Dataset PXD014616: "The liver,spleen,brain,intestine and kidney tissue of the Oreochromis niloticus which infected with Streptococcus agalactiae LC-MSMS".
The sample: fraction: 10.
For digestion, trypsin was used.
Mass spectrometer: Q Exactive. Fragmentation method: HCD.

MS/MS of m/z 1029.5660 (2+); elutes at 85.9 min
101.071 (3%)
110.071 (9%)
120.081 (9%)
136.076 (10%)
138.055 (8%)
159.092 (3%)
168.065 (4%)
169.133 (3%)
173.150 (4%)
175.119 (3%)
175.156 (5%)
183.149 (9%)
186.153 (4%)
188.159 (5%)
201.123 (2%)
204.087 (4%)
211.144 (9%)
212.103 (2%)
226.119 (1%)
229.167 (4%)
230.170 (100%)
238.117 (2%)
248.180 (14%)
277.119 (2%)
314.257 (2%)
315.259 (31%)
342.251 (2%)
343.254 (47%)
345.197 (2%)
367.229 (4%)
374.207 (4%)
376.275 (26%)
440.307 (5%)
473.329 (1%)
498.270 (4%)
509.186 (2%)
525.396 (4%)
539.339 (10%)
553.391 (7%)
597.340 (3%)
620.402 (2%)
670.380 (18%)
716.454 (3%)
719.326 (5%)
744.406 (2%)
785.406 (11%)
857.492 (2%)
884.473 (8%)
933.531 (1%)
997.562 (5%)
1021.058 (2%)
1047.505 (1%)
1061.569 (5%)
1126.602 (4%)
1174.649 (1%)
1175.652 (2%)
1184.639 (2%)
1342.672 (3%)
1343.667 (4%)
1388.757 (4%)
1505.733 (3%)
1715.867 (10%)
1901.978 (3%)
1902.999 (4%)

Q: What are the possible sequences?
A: [+229.1629]-LPIYSEEIVDMYK[+229.1629]
Confidence in the match: 99%

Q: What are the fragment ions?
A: 230.17 [tag ion] | 343.25 [b1] | 315.26 [a1] | 376.28 [y1] | 670.38 [y3] | 785.41 [y4] | 539.34 [y2] | 136.08 [imm. Y] | 1715.87 [y12] | 211.14 [int PI] | 183.15 [int PI-CO] | 884.47 [y5] | 553.39 [b3] | 997.56 [y6] | 440.31 [b2] | 1061.57 [b7] | 719.33 [int PIYSEE] | 1388.76 [b10] | 1126.60 [y7] | 525.40 [a3] | 374.21 [int PIY] | 1343.67 [y9 iso1] | 1342.67 [y9] | 716.45 [b4] | 1505.73 [y10] | 1021.06 [p-NH3++] | 509.19 [int YSEE] | 1174.65 [b8]

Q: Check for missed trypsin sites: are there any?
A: Count: 0.